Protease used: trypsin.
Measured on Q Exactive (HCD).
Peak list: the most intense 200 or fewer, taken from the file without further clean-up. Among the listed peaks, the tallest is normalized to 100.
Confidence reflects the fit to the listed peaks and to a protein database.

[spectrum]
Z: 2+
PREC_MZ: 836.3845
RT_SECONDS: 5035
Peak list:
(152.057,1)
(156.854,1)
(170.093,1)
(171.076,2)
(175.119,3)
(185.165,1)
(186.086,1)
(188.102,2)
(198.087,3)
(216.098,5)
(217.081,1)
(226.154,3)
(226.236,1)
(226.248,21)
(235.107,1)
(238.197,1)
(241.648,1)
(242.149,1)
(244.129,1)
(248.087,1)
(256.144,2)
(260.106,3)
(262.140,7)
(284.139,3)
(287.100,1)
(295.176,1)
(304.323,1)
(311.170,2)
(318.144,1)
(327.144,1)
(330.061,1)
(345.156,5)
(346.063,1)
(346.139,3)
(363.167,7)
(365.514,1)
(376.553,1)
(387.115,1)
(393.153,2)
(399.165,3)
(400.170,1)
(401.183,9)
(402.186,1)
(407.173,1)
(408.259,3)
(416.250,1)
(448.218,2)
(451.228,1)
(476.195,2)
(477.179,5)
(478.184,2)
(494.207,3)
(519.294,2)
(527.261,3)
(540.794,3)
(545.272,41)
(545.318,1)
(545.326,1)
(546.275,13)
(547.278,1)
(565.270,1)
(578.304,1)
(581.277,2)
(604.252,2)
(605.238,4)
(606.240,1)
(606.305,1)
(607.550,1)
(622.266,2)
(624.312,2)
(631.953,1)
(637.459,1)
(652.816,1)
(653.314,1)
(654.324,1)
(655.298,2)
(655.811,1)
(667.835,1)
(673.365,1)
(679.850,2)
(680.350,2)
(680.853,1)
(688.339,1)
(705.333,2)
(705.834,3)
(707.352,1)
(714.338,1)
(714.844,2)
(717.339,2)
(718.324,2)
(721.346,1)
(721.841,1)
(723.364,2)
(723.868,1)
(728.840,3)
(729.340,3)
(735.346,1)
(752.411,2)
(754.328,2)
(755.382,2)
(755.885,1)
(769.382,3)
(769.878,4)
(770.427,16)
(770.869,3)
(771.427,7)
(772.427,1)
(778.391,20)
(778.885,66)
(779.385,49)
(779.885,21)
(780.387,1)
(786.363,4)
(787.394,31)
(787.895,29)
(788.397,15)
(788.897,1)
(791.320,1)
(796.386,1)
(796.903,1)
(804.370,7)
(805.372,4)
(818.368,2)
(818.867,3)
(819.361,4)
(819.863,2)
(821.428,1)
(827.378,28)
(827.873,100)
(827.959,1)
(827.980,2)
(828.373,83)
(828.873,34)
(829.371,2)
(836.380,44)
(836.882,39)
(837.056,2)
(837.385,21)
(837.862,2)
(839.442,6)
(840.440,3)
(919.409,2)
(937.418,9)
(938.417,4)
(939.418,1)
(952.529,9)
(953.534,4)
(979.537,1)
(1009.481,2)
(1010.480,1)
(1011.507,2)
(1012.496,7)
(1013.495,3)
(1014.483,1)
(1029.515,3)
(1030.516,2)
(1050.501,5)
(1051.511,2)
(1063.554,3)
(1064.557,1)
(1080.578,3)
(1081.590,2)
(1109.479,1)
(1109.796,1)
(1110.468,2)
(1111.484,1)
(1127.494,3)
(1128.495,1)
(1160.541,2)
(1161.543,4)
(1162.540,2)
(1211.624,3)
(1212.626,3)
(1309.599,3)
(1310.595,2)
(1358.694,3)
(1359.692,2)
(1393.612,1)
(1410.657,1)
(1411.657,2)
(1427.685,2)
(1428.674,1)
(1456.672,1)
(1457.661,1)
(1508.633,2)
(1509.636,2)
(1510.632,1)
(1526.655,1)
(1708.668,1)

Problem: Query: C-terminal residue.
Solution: K (lysine).

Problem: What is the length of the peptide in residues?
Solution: The peptide is 13 residues long.

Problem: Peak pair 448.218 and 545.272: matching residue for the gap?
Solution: Subtraction gives 97.054, which matches the residue mass of proline (P) (97.053).

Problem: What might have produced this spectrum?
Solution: QSFMQLS(+79.97)PKPWDK 99%

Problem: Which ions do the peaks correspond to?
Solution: 262.140 = y(2)+, 448.218 = y(3)+, 545.272 = y(4)+, 673.365 = y(5)+, 770.427 = y(6)+, 937.418 = y(7)+, 1050.501 = y(8)+, 1309.599 = y(10)+, 655.298 = y(10)++, 1456.672 = y(11)+, 728.840 = y(11)++, 216.098 = b(2)+, 363.167 = b(3)+, 494.207 = b(4)+, 622.266 = b(5)+, 735.346 = b(6)+, 1127.494 = b(9)+, 244.129 = y(2)-H2O+, 527.261 = y(4)-H2O+, 752.411 = y(6)-H2O+, 839.442 = y(7)-H3PO4+, 919.409 = y(7)-H2O+, 952.529 = y(8)-H3PO4+, 1080.578 = y(9)-H3PO4+, 1160.541 = y(9)-H2O+, 1161.543 = y(9)-NH3+, 540.794 = y(9)-H3PO4++, 581.277 = y(9)-NH3++, 1211.624 = y(10)-H3PO4+, 1358.694 = y(11)-H3PO4+, 679.850 = y(11)-H3PO4++, 723.364 = y(12)-H3PO4++, 198.087 = b(2)-H2O+, 345.156 = b(3)-H2O+, 346.139 = b(3)-NH3+, 476.195 = b(4)-H2O+, 477.179 = b(4)-NH3+, 604.252 = b(5)-H2O+, 605.238 = b(5)-NH3+, 717.339 = b(6)-H2O+, 718.324 = b(6)-NH3+, 804.370 = b(7)-H3PO4+, 1029.515 = b(9)-H3PO4+, 1109.479 = b(9)-H2O+, 1110.468 = b(9)-NH3+, 1393.612 = b(11)-NH3+, 1427.685 = b(12)-H3PO4+, 1508.633 = b(12)-NH3+, 714.338 = b(12)-H3PO4++, 754.328 = b(12)-H2O++, 188.102 = a(2)+, 707.352 = a(6)+, 787.394 = parent-H3PO4++, 827.378 = parent-H2O++, 827.873 = parent-NH3++, 836.380 = parent++, 226.154 = int. PK, 235.107 = int. SF, 242.149 = int. QL, 256.144 = int. PW-CO, 260.106 = int. MQ, 284.139 = int. PW, 393.153 = int. S(+79.97)PK, 399.165 = int. PWD, 407.173 = int. FMQ, 624.312 = int. PKPWD, 400.170 = int. PWD iso1, 478.184 = b(4)-NH3+ iso1, 546.275 = y(4)+ iso1, 547.278 = y(4)+ iso2, 606.240 = b(5)-NH3+ iso1, 680.350 = y(11)-H3PO4++ iso1, 680.853 = y(11)-H3PO4++ iso2, 723.868 = y(12)-H3PO4++ iso1, 729.340 = y(11)++ iso1, 771.427 = y(6)+ iso1, 772.427 = y(6)+ iso2, 787.895 = parent-H3PO4++ iso1, 788.397 = parent-H3PO4++ iso2, 788.897 = parent-H3PO4++ iso3, 805.372 = b(7)-H3PO4+ iso1, 828.373 = parent-NH3++ iso1, 828.873 = parent-NH3++ iso2, 829.371 = parent-NH3++ iso3, 836.882 = parent++ iso1, 837.385 = parent++ iso2, 840.440 = y(7)-H3PO4+ iso1, 938.417 = y(7)+ iso1, 939.418 = y(7)+ iso2, 953.534 = y(8)-H3PO4+ iso1, 1030.516 = b(9)-H3PO4+ iso1, 1051.511 = y(8)+ iso1, 1081.590 = y(9)-H3PO4+ iso1, 1128.495 = b(9)+ iso1, 1162.540 = y(9)-NH3+ iso1, 1212.626 = y(10)-H3PO4+ iso1, 1310.595 = y(10)+ iso1, 1359.692 = y(11)-H3PO4+ iso1, 1509.636 = b(12)-NH3+ iso1, 1510.632 = b(12)-NH3+ iso2